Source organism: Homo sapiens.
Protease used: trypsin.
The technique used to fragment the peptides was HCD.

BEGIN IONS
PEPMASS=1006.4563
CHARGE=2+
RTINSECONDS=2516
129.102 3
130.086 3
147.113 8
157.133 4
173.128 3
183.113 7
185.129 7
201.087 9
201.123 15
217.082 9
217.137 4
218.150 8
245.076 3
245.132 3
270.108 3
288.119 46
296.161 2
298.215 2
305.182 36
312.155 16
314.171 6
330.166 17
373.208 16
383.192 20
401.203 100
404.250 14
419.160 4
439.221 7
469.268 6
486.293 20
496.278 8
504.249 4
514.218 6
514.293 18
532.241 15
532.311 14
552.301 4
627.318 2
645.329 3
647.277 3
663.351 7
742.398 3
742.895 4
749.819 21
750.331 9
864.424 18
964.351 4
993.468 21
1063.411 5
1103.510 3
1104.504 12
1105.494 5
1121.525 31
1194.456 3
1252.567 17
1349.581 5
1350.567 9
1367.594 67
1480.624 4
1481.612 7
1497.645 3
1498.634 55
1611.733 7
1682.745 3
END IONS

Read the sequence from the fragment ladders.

The precursor at m/z 1006.4563 with charge 2+ has a neutral mass of 2010.898 Da.

The y ions, taken from the C-terminus, build up from water plus a proton (19.018):
y1 147.113: +128.095 = K
y2 218.150: +71.037 = A
y3 305.182: +87.032 = S
y4 404.250: +99.068 = V
y5 532.311: +128.061 = Q
y6 663.351: +131.040 = M
y8 864.424: +201.073 = a mass that would fit N + S
y9 993.468: +129.044 = E
y10 1121.525: +128.057 = Q
y11 1252.567: +131.042 = M
y12 1367.594: +115.027 = possibly D
y13 1498.634: +131.040 = M
y15 1682.745: +184.111 = a mass that would fit A + L/I
Delta mass, final y ion to intact peptide (MH+): 329.16 = a gap that this step does not resolve

Beginning at a proton (1.007), read the b ions from the N-terminus:
b2 201.123: +200.116 = a mass that would fit L/I + S, or T + V
b3 330.166: +129.043 = E
b4 401.203: +71.037 = A
b6 645.329: +244.126 = a mass that would fit F + P, or L/I + M
b(n) 1349.581: +704.252 = a gap that this step does not resolve
b(n) 1480.624: +131.043 = M

Joining the ladders at b 401.203 and y 1498.634: 113.08 = L/I

The steps fix [200.116]EALM[115.027]MQE[201.073]MQVSAK, where a mass stands for residues that they leave open. Any L could be I.

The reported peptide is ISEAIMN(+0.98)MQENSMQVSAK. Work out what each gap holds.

200.116 Da is IS, whose residues add up to 200.116.
115.027 Da is N(+0.98), whose residues add up to 115.027.
201.073 Da is NS, whose residues add up to 201.075.
The peptide's calculated mass is 2010.906 Da.

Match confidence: very strong
Annotated peaks: 129.10: y1-H2O, 130.09: y1-NH3, 147.11: y1, 157.13: int. AI-CO, 173.13: a2, 183.11: b2-H2O, 185.13: int. AI, 201.09: int. EA, 201.12: b2, 217.08: int. SE, 217.14: int. IM-CO, 218.15: y2, 245.13: int. IM, 270.11: int. SEA-H2O, 288.12: int. SEA, 296.16: int. EAI-H2O, 305.18: y3, 312.16: b3-H2O, 314.17: int. EAI, 330.17: b3, 373.21: a4, 383.19: b4-H2O, 401.20: b4, 404.25: y4, 496.28: b5-H2O, 532.31: y5, 627.32: b6-H2O, 645.33: b6, 663.35: y6, 749.82: y13²⁺, 864.42: y8, 993.47: y9, 1103.51: y10-H2O, 1104.50: y10-NH3, 1121.53: y10, 1252.57: y11, 1349.58: b12, 1350.57: y12-NH3, 1367.59: y12, 1480.62: b13, 1481.61: y13-NH3, 1498.63: y13, 1682.75: y15